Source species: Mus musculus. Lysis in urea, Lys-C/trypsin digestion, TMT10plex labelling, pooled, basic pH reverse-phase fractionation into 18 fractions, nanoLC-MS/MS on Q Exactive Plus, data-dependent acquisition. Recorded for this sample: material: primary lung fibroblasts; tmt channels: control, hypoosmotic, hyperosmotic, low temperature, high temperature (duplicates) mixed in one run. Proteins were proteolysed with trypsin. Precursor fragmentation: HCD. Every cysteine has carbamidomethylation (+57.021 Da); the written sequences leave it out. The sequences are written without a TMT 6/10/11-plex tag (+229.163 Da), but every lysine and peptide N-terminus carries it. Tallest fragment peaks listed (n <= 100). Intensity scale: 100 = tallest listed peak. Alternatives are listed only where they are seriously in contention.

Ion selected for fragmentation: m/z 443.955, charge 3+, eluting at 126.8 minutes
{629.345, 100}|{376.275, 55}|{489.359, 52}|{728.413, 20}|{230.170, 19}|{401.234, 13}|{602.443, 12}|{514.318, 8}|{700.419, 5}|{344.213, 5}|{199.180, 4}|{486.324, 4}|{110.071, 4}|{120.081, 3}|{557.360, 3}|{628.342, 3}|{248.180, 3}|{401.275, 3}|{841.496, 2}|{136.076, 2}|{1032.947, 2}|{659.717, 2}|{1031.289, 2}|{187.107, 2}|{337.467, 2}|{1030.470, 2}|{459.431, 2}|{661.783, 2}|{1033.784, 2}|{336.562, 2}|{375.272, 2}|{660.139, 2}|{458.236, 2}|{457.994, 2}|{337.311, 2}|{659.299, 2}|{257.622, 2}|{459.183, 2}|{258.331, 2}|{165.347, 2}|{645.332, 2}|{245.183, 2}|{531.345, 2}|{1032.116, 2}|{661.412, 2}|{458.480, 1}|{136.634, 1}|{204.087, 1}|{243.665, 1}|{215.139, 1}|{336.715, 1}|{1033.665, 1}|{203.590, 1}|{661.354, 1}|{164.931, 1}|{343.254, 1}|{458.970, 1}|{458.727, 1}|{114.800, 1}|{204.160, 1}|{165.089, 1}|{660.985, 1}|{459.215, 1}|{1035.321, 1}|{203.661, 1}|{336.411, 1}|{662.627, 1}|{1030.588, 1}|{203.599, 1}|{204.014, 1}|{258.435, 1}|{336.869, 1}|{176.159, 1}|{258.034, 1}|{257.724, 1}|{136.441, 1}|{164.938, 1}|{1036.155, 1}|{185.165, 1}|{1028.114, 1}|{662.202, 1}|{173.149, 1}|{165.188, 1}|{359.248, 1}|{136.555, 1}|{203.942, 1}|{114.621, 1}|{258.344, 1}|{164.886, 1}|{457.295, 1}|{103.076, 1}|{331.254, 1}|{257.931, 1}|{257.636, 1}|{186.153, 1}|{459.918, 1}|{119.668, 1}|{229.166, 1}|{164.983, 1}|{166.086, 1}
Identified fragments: 376.28 [y(1) +K] | 489.36 [y(2) +L] | 245.18 [y(2)^2] | 602.44 [y(3) +L] | 344.21 [b(1) +N] | 401.23 [b(2) +G] | 514.32 [b(3) +L] | 629.35 [b(4) +D] | 728.41 [b(5) +V] | 841.50 [b(6) +L] | 359.25 [y(1)-17] | 486.32 [a(3)] | 700.42 [a(5)] | 230.17 [cleaved tag]
Top hit: NGLDVLLK
Match confidence: high, 99%
PTMs: only the fixed ones | Monoisotopic mass: 1328.8433 Da | Explained intensity: 69% | Cleavages seen: 7 of 7 | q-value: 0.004 | Protein match: Mitochondrial 2-oxoglutarate/malate carrier protein (Slc25a11, Q9CR62) | Position in protein: 261-268 | Observed mass: 1328.843 Da | Order not fixed by the main ion series: none